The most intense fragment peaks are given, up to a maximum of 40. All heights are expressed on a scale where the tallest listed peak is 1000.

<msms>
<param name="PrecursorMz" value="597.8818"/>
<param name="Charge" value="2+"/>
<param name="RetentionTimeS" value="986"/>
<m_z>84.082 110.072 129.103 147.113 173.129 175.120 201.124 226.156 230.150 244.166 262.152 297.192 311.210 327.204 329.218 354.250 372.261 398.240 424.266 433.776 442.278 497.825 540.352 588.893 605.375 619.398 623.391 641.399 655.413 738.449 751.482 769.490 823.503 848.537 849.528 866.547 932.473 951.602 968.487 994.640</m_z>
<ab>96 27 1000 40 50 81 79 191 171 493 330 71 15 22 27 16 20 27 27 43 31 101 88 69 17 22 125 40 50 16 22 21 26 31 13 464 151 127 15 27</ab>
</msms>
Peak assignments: 147.11 y1+, 244.17 y2+, 372.26 y3+, 540.35 y5+, 641.40 y6+, 769.49 y7+, 866.55 y8+, 433.78 y8++, 994.64 y9+, 497.83 y9++, 201.12 b2+, 329.22 b3+, 655.41 b6+, 823.50 b8+, 951.60 b9+, 129.10 y1-H2O+, 226.16 y2-H2O+, 354.25 y3-H2O+, 623.39 y6-H2O+, 751.48 y7-H2O+, 848.54 y8-H2O+, 849.53 y8-NH3+, 311.21 b3-H2O+, 173.13 a2+, 230.15 int TK, 297.19 int PAK, 327.20 int TKP, 398.24 int KTPA, 84.08 imm. K-NH3
Ranking:
1. VTKPKTPAKPK [confident, 99%]
Precursor error: -0.5 ppm; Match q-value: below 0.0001; Measured neutral mass: 1193.749 Da; Residues the ladder does not order: V1-T2, P7-A8

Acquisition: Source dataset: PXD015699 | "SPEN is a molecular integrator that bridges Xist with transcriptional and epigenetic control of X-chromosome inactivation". The sample material stems from Mus musculus. Sample details: material: nuclear extract; extract: GFP-trap immunoprecipitate. enzyme=trypsin. Recorded with HCD fragmentation (instrument: Q Exactive HF-X).